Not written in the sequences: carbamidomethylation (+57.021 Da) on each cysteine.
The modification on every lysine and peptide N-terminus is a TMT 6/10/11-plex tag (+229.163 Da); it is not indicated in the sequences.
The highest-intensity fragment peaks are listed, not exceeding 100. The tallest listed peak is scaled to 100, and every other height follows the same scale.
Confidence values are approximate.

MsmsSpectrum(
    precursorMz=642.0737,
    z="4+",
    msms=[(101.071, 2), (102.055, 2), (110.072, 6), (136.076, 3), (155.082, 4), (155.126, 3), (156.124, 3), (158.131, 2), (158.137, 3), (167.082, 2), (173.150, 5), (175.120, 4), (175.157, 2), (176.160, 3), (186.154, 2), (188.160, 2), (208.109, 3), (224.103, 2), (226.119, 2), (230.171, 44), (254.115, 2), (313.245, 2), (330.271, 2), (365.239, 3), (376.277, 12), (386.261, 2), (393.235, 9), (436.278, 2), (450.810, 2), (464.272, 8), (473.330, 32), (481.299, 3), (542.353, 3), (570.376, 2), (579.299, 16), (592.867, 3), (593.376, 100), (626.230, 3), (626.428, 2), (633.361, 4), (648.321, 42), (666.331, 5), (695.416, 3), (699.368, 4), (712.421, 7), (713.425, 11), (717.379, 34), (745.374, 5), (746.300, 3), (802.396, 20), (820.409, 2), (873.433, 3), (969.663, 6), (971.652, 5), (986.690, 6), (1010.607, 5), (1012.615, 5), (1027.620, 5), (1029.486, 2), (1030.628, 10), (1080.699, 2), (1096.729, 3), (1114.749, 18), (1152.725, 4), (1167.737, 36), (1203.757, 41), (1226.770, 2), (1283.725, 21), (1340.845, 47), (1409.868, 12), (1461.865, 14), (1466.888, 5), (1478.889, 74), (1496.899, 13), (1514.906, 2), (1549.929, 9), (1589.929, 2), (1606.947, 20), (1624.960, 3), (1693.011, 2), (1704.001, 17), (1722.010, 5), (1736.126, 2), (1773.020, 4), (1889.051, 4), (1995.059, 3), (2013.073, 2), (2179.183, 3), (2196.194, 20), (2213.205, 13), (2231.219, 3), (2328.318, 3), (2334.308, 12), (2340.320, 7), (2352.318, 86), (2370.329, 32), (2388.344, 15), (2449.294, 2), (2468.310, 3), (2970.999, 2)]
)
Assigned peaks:
m/z 376.28: y1
m/z 986.69: y4
m/z 1114.75: y5
m/z 1340.85: y7
m/z 393.24: b1
m/z 464.27: b2
m/z 579.30: b3
m/z 746.30: b4
m/z 969.66: y4-NH3
m/z 1226.77: y6-NH3
m/z 1409.87: y8-H3PO4
m/z 1496.90: y9-H3PO4
m/z 1624.96: y11-H3PO4
m/z 1722.01: y12-H3PO4
m/z 648.32: b4-H3PO4
m/z 745.37: b5-H3PO4
m/z 802.40: b6-H3PO4
m/z 873.43: b7-H3PO4
m/z 365.24: a1
m/z 436.28: a2
m/z 226.12: int. PGA
m/z 712.42: int. EQPK
m/z 101.07: imm(Q)
m/z 102.06: imm(E)
m/z 136.08: imm(Y)
m/z 230.17: tag ion
Sequence: YADS(ph)PGASS(ph)PEQPKRK
Reliability: 95%
Next best: none
PTMs: phosphorylation on S4 and phosphorylation on S9 | Intensity explained: 28% | Bond coverage: 8 of 15 | Protein match: ETS-related transcription factor Elf-1 (ELF1, P32519) | Location: 160-175

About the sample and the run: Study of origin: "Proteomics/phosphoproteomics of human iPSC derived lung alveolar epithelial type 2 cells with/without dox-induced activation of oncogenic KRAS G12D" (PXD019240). Origin (species): Homo sapiens. Sample conditions: strain: iPSC line with NKX2-1 GFP and SFTPC tdTomato reporters; material: iPSC-derived alveolar epithelial type 2 cells; genotype: doxycycline-inducible KRAS G12D in AAVS1; extract: phosphopeptide enrichment; tmt mix: doxycycline vs vehicle. Protease used: trypsin. Analysis was carried out on Q Exactive HF-X. Fragments with a clear isotope pattern were recalculated as singly charged ions.